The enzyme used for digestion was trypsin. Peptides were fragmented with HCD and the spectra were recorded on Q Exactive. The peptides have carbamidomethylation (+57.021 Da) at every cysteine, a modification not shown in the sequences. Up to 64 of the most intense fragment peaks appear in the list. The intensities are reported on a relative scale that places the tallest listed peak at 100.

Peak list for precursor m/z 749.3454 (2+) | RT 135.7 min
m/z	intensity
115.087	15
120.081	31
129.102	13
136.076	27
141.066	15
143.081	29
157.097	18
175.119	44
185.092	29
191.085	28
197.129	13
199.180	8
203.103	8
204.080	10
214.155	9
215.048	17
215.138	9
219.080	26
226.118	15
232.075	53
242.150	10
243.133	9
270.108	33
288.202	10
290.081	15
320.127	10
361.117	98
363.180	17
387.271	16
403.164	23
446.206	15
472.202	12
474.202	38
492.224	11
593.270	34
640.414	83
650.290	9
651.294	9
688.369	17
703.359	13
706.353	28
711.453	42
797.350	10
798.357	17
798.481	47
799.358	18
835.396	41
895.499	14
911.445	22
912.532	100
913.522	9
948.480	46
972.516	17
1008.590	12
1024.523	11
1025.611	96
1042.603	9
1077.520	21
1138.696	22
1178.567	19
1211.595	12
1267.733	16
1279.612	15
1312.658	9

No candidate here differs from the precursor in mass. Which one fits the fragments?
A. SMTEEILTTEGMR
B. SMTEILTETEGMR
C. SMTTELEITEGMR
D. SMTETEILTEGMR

Option: C; peptide: SMTTELEITEGMR.

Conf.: probable
Ion assignments:
mz,ion
175.12,y1+
363.18,y3+
492.22,y4+
593.27,y5+
706.35,y6+
835.40,y7+
948.48,y8+
1077.52,y9+
1178.57,y10+
1279.61,y11+
219.08,b2+
320.13,b3+
403.16,b4-H2O+
191.09,a2+